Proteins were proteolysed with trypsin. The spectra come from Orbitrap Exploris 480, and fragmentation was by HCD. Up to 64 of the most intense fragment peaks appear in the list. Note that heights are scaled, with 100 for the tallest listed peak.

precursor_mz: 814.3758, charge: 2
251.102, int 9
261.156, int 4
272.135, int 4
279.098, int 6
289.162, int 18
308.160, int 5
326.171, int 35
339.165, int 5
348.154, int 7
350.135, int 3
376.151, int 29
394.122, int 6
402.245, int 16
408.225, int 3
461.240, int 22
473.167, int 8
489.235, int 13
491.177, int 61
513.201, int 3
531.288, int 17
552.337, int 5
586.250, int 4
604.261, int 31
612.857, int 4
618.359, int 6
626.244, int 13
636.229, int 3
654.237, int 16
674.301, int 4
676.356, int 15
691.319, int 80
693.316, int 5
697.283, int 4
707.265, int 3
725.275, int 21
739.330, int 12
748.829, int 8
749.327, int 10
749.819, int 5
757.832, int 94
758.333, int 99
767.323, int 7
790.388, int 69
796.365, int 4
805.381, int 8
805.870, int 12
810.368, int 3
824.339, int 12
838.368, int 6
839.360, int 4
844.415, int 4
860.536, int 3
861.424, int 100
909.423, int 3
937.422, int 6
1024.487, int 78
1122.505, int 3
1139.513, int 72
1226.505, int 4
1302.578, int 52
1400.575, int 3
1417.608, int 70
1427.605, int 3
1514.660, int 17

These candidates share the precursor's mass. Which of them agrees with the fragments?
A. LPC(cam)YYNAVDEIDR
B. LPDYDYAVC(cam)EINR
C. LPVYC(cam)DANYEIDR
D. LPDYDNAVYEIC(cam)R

B; LPDYDYAVC(cam)EINR. Totals of matched b and y ions: 3 for A, 19 for B, 3 for C and 9 for D.

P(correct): 0.99
Annotated peaks:
* 289.16 = y2
* 402.25 = y3
* 531.29 = y4
* 691.32 = y5
* 790.39 = y6
* 861.42 = y7
* 1024.49 = y8
* 1139.51 = y9
* 1302.58 = y10
* 1417.61 = y11
* 1514.66 = y12
* 757.83 = y12^2
* 326.17 = b3
* 489.24 = b4
* 604.26 = b5
* 767.32 = b6
* 838.37 = b7
* 937.42 = b8
* 1226.51 = b10
* 272.14 = y2-NH3
* 1400.58 = y11-NH3
* 748.83 = y12-H2O^2
* 308.16 = b3-H2O
* 586.25 = b5-H2O
* 461.24 = a4
* 739.33 = a6
* 810.37 = a7
* 251.10 = internal-DY-CO
* 279.10 = internal-DY
* 350.14 = internal-DYA
* 376.15 = internal-PDY
* 394.12 = internal-DYD
* 491.18 = internal-PDYD
* 513.20 = internal-YDYA
* 654.24 = internal-PDYDY
* 725.28 = internal-PDYDYA
* 749.33 = y12-H2O^2 iso1
* 758.33 = y12^2 iso1